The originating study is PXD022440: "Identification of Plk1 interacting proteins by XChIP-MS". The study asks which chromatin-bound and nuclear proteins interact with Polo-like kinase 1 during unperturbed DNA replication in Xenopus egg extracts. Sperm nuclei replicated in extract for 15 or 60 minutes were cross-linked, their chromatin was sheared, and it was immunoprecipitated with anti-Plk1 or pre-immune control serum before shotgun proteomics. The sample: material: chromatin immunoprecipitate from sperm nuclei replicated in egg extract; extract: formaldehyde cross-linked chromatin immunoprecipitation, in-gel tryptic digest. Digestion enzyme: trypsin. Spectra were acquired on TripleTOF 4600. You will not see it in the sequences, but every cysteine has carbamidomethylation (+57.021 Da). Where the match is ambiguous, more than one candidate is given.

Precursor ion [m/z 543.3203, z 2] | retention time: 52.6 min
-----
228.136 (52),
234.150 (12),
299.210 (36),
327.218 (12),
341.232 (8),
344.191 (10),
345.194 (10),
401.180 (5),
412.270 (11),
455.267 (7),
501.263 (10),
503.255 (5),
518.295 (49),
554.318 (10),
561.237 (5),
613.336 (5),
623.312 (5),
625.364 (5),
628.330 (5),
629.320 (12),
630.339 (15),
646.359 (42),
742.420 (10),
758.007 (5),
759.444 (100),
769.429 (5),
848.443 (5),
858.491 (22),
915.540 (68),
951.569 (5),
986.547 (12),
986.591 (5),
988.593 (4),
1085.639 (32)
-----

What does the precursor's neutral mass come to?
M = (m/z − 1.00728) × 2 = 1084.626 Da.

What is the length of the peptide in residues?
11 residues.

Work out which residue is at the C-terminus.
Residue: lysine (K).

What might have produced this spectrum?
VAGVLQGVQSK
How sure: 99%

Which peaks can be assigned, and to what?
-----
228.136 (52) b3,
234.150 (12) y2,
299.210 (36) ?,
327.218 (12) ?,
341.232 (8) ?,
344.191 (10) y3-H2O,
345.194 (10) ?,
401.180 (5) ?,
412.270 (11) ?,
455.267 (7) ?,
501.263 (10) y5-NH3,
503.255 (5) ?,
518.295 (49) y5,
554.318 (10) ?,
561.237 (5) ?,
613.336 (5) ?,
623.312 (5) ?,
625.364 (5) b7,
628.330 (5) y6-H2O,
629.320 (12) y6-NH3,
630.339 (15) ?,
646.359 (42) y6,
742.420 (10) y7-NH3,
758.007 (5) ?,
759.444 (100) y7,
769.429 (5) ?,
848.443 (5) ?,
858.491 (22) y8,
915.540 (68) y9,
951.569 (5) ?,
986.547 (12) y10,
986.591 (5) ?,
988.593 (4) ?,
1085.639 (32) parent
-----

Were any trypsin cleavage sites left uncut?
No site was missed.

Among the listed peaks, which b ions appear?
b3 and b7.

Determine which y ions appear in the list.
y2, y5, y6, y7, y8, y9 and y10.